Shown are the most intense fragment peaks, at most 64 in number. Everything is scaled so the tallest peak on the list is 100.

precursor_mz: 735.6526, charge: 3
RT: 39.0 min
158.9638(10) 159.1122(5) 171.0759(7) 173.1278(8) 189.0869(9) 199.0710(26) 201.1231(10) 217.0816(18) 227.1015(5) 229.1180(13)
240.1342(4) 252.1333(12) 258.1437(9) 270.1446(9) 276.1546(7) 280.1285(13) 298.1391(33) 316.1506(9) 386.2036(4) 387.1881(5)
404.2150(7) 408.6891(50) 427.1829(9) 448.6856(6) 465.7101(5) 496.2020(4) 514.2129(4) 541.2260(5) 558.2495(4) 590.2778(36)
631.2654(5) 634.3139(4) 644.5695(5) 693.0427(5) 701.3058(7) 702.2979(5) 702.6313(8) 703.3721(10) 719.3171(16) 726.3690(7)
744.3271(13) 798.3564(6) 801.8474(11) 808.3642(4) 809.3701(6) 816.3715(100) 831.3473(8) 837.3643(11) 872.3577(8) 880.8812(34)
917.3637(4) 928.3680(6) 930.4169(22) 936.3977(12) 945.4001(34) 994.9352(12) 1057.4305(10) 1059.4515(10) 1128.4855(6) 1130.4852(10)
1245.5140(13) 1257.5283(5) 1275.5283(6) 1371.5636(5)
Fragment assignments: y(2) +EK = 276.15; y(3) +Q = 404.22; y(5) +GE = 590.28; y(6) +E = 719.32; y(7) +P = 816.37; y(7)^2 = 408.69; y(8) +N = 930.42; y(8)^2 = 465.71; y(9) +E = 1059.45; y(10) +A = 1130.49; y(11) +D = 1245.51; y(13)^2 +NK = 744.33; y(14)^2 +D = 801.85; y(15)^2 +A = 837.36; y(16)^2 +S = 880.88; y(17)^2 +E = 945.40; y(18)^2 +V = 994.94; b(2) +ES = 217.08; b(3) +V = 316.15; b(12) = 1275.53; y(2)-H2O = 258.14; y(3)-H2O = 386.20; y(3)-NH3 = 387.19; y(6)-H2O = 701.31; y(6)-NH3 = 702.30; y(7)-H2O = 798.36; y(16)-NH3^2 = 872.36; y(17)-H2O^2 = 936.40; b(2)-H2O = 199.07; b(3)-H2O = 298.14; b(4)-H2O = 427.18; b(5)-H2O = 514.21; b(10)-H2O = 1057.43; b(11)-H2O = 1128.49; b(12)-H2O = 1257.53; b(13)-H2O = 1371.56; a(2) = 189.09; int(VE-CO) = 201.12; int(PE) = 227.10; int(VE) = 229.12; int(PEGEQ) = 541.23
Putative peptide: ESVESADNKDAENPEGEQEK - almost certain
Formula: C87H137N25O42
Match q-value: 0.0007
Residues the ladder does not order: E1-S2, N8-K9, G16-E17, E19-K20

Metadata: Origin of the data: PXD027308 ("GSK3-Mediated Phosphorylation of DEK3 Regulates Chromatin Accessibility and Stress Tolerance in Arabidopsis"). Sample origin: Arabidopsis thaliana. The digesting enzyme was trypsin. Spectra were recorded on Q Exactive using HCD fragmentation.